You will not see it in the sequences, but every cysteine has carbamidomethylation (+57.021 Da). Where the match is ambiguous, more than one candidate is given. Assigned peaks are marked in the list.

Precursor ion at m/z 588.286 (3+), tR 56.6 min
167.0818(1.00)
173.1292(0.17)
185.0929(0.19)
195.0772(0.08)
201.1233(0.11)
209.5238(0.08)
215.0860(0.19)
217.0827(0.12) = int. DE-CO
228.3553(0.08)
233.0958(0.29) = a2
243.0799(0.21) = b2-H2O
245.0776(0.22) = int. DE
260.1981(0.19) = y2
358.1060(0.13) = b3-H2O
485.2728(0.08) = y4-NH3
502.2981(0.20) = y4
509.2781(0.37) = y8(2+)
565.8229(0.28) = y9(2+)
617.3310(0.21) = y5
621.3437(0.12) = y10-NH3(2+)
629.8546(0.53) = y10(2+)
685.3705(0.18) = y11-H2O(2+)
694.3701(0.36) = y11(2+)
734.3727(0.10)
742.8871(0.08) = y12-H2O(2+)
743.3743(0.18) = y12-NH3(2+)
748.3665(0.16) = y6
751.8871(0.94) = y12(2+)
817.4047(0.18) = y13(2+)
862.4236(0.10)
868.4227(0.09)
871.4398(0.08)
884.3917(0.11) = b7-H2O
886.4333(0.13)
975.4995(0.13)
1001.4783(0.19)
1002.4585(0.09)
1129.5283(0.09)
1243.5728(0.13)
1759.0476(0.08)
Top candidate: EMDEQIRLMDQNLK, confident
Mods: none | Molecular formula: C72H123N21O26S2 | Monoisotopic mass: 1761.8390 Da | Share of listed intensity explained: 62% | Bonds covered: 10 of 13

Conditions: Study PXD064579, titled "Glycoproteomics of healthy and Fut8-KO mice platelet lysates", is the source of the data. The sample was sourced from Mus musculus. Recorded for this sample: material: platelet lysate; extract: HILIC glycopeptide enrichment of tryptic peptides. The sample was digested using trypsin. MS/MS on Orbitrap Exploris 480, fragmentation by HCD.